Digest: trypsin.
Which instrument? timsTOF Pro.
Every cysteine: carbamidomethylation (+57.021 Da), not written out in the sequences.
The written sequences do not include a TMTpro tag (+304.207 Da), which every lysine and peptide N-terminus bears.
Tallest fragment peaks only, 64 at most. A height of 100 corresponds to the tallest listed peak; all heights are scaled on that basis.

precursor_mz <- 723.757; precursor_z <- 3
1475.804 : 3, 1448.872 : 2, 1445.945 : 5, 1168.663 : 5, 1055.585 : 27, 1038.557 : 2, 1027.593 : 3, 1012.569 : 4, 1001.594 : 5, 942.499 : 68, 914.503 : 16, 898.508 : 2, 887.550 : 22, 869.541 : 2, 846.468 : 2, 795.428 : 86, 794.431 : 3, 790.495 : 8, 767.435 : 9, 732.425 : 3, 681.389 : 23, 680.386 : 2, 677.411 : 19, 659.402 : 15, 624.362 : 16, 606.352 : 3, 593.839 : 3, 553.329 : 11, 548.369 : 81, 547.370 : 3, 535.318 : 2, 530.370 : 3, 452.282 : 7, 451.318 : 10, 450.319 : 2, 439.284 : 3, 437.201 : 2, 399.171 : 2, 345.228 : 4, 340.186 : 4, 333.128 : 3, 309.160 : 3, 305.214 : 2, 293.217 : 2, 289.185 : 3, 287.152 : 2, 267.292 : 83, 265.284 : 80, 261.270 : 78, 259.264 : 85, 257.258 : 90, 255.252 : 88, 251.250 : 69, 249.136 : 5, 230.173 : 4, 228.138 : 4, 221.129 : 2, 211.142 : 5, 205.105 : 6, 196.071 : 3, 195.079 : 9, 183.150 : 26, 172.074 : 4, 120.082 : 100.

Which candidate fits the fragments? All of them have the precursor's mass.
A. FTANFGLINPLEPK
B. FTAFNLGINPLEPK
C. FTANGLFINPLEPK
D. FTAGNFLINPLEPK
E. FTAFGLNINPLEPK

FTAGNFLINPLEPK, candidate D. Count of matched b and y ions: 12 for A, 11 for B, 12 for C, 14 for D and 11 for E.

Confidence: almost certain, 99%
Fragment assignments: imm. F = 120.08; b5 = 795.43; y2 = 548.37; b6 = 942.50; b7 = 1055.59; int PL-CO = 183.15; b4 = 681.39; y5 = 887.55; y3 = 677.41; b3 = 624.36; a6 = 914.50; y3-H2O = 659.40; b2 = 553.33; y1 = 451.32; a5 = 767.44; y4 = 790.50; b1 = 452.28; b8 = 1168.66; y6 = 1001.59; int PL = 211.14; int PLE = 340.19; a7 = 1027.59; b11-NH3 = 1475.80; b3-H2O = 606.35; y5-H2O = 869.54; b7-NH3 = 1038.56; cleaved tag = 305.21; b2-H2O = 535.32